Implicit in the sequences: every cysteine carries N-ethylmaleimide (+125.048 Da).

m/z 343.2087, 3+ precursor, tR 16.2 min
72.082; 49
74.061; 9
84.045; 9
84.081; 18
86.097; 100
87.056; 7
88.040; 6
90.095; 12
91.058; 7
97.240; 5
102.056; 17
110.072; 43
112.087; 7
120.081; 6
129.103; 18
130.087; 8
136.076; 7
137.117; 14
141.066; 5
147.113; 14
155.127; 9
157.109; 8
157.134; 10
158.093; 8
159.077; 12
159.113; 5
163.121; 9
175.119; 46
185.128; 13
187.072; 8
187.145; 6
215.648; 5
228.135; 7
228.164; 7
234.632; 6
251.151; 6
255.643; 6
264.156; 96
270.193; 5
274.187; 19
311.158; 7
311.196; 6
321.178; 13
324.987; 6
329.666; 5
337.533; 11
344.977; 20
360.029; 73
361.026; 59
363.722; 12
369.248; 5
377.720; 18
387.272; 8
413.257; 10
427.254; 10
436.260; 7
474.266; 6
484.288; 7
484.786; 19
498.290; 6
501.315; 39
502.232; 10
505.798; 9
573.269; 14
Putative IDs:
1. RRVDNLVR | 99%
Modifications: none
Chemical formula: C42H78N18O12
Precursor error: -0.4 ppm
Intensity explained: 46%
Backbone bonds with an ion: 6 of 7
Stretches of unproven order: V3-D4
Fragment assignments: [(86.10, "imm L/I"), (264.16, "b4++"), (72.08, "imm V"), (175.12, "y1"), (501.32, "y4"), (274.19, "y2"), (377.72, "b6++"), (321.18, "b5++"), (337.53, "prec-NH3+++"), (427.25, "b7++"), (158.09, "y1-NH3"), (387.27, "y3"), (157.11, "b2++"), (484.29, "y4-NH3"), (436.26, "y7++"), (228.14, "internal NL"), (112.09, "imm R-NH3"), (87.06, "imm N"), (88.04, "imm D"), (255.64, "b4-NH3++")]

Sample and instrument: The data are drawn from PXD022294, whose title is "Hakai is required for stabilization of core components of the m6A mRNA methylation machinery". The sample was obtained from Drosophila melanogaster. Sample conditions: strain: S2R+; material: cells; silac mix: Hakai knockdown (heavy) vs lacZ control knockdown (light), forward. The proteins were cleaved with trypsin. The fragmentation method was HCD, and the measurements were made on Q Exactive Plus.